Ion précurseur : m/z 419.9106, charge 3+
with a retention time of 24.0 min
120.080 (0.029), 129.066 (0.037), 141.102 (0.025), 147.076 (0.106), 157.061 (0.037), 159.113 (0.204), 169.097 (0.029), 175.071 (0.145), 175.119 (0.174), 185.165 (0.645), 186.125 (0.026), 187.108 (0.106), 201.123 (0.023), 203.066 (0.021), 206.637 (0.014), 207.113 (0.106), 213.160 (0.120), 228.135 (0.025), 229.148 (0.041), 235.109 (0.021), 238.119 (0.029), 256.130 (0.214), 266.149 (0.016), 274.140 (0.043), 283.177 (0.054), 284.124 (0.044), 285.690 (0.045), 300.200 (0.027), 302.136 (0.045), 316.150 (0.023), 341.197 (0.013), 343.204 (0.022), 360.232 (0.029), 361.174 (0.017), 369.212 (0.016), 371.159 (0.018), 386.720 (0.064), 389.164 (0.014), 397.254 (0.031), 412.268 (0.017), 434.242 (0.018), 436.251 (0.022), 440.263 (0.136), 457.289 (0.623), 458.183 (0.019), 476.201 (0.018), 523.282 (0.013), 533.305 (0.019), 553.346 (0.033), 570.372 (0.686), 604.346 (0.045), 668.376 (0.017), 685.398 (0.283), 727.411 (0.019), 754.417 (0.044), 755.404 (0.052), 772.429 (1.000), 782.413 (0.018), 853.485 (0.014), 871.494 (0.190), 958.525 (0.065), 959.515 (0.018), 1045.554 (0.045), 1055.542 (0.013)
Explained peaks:
y1 175.119
y2 360.232
y3 457.289
y3²⁺ 229.148
y4 570.372
y4²⁺ 285.690
y5 685.398
y5²⁺ 343.204
y6 772.429
y6²⁺ 386.720
y7 871.494
y7²⁺ 436.251
y8 958.525
y9 1045.554
y9²⁺ 523.282
b2 213.160
y3-NH3 440.263
y4-NH3 553.346
y5-NH3 668.376
y6-H2O 754.417
y6-NH3 755.404
y7-H2O 853.485
b4-H2O 369.212
b10-H2O²⁺ 533.305
a2 185.165
internal SS-CO 147.076
internal SS-H2O 157.061
internal VS-CO 159.113
internal VS-H2O 169.097
internal SS 175.071
internal VS 187.108
internal SD 203.066
internal VSS-H2O 256.130
internal VSS 274.140
internal PK(+57.02) 283.177
internal VSD-H2O 284.124
internal VSD 302.136
internal SDL 316.150
internal SSVS 361.174
internal SVSD 389.164
Best candidate: LVSSVSDLPK(+57.02)R, 90%
Mods: carbamidomethylation on K10; Molecular formula: C54H96N16O18; Calculated mass: 1256.7089 Da; Mass error: +0.9 ppm; Backbone bonds with an ion: 9 of 10; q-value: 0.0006; Protein's organism: Mus musculus; Residues the ladder does not order: L1-V2

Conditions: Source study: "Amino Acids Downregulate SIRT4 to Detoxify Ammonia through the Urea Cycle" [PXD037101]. Sample origin: Mus musculus. The sample: material: liver; extract: carbamyl-lysine peptide immunoenrichment. The proteins underwent trypsin digestion. Instrument = Orbitrap Fusion Lumos; fragmentation = HCD.